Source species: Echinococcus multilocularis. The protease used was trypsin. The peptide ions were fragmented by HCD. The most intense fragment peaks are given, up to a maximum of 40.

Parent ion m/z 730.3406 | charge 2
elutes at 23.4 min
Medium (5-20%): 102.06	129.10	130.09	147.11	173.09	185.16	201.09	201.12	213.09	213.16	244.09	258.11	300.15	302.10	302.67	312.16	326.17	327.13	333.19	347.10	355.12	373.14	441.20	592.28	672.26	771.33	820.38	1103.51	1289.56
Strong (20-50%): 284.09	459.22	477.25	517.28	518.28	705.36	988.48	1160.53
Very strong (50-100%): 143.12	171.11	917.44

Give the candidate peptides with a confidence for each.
{"VAEGDAPDIDC(+57.02)AVK": "secure"}

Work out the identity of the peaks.
Imm-E	102.06
y_1-H2O	129.10
y_1-NH3	130.09
a_2	143.12
y_1	147.11
b_2	171.11
AE-CO internal	173.09
AE internal	201.09
PD internal	213.09
GDA internal	244.09
AEG internal	258.11
EGD-H2O internal	284.09
b_3	300.15
EGD internal	302.10
PDI internal	326.17
DC(+57.02)A internal	347.10
AEGD internal	373.14
PDID internal	441.20
y_8++	459.22
y_4	477.25
y_5	592.28
PDIDC(+57.02)A internal	672.26
y_6	705.36
y_7	820.38
y_8	917.44
y_9	988.48
y_10	1103.51
y_11	1160.53

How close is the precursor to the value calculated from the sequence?
Since the calculated m/z is 730.3403, the error works out to +0.4 ppm.